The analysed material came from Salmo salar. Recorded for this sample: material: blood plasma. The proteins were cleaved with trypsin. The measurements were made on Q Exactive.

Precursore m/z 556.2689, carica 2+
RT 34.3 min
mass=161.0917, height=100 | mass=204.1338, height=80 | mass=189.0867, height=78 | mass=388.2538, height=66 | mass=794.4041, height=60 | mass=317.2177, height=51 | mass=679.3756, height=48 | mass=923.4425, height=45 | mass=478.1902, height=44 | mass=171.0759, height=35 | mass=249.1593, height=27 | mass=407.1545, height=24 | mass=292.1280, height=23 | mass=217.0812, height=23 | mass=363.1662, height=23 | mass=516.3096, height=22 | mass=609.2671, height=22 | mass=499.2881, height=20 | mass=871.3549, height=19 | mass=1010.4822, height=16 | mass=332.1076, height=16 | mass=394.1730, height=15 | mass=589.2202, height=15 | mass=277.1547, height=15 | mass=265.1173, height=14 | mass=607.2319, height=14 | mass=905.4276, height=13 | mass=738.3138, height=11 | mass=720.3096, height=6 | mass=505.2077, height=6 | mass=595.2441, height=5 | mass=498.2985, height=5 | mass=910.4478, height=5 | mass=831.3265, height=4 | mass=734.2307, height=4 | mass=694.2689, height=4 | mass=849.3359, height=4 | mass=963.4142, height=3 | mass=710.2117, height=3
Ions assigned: a2 161.0917, b2-H2O 171.0759, b2 189.0867, y2 204.1338, int(SE) 217.0812, int(YQ) 292.1280, y3 317.2177, int(SED) 332.1076, int(YQA) 363.1662, y4 388.2538, int(DYQ) 407.1545, int(DYQA) 478.1902, y5-NH3 499.2881, y5 516.3096, y6 679.3756, y7 794.4041, y8-H2O 905.4276, y8 923.4425, y9 1010.4822
Candidate: TSEDYQALGK [confident, 99%]
Elemental formula: C47H74N12O19
Calculated mass: 1110.5193 Da
Error: +3.5 ppm
Bonds covered: 8 of 9
Precursor neutral mass: 1110.523 Da